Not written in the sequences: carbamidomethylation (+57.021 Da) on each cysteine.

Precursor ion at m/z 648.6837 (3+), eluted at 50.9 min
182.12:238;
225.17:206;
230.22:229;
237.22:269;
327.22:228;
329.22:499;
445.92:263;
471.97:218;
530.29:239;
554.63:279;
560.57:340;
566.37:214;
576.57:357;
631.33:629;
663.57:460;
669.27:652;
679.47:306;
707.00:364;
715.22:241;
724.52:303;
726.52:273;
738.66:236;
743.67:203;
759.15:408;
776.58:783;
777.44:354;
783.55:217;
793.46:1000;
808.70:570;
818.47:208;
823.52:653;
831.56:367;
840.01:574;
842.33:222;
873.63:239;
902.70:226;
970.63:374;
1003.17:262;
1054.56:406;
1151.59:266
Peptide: SHNKVLNPPGGKSSIVFY 99%
Modifications: none
Monoisotopic mass: 1943.0265 Da
Precursor mass error: +1.4 ppm
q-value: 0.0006
From protein: Jupiter microtubule associated homolog 2 (JPT2, A0A6J0VB82)
Protein positions: 223-240
Species: Pogona vitticeps
Order not fixed by the main ion series: S1-H2, N3-V5, P9-I15
Ions assigned:
793.46  b7
808.70  b16++
329.22  y2
759.15  b15++
1054.56  y10
576.57  y11++
679.47  b6
1151.59  y11
445.92  b8++
182.12  y1
566.37  b5
225.17  b2

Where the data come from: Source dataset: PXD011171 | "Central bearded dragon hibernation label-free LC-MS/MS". The sample was obtained from Pogona vitticeps. The proteins were cleaved with trypsin. Tandem mass spectra were obtained on Orbitrap Fusion Lumos. Expect fragment mass errors of up to 0.5 m/z.